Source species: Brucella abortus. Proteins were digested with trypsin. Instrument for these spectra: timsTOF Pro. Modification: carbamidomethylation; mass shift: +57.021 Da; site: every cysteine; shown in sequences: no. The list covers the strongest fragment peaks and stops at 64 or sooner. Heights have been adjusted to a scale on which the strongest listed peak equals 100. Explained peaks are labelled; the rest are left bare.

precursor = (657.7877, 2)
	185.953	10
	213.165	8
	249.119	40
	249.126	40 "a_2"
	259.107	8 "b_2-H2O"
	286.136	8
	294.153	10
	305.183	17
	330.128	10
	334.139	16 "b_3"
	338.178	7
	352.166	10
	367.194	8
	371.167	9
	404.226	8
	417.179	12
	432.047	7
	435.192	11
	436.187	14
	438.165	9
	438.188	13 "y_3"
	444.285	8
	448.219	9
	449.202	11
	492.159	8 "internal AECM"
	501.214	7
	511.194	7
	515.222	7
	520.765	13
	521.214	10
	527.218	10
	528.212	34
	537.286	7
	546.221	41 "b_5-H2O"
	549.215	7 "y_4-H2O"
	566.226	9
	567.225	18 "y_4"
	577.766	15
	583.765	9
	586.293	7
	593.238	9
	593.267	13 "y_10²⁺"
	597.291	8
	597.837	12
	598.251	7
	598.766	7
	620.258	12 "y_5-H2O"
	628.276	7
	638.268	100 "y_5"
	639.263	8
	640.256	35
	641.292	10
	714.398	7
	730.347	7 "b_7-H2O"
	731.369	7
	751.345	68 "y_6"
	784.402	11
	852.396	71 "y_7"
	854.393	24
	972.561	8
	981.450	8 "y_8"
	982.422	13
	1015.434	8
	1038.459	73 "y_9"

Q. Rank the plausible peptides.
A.
#1 EFGETIAECMK - 99%

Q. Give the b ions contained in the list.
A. b3.

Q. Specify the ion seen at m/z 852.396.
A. m/z 852.396 is y_7: the last 7 residues (TIAECMK), charge 1+.

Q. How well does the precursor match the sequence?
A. From the calculated m/z, 657.7889, an error of -1.8 ppm follows.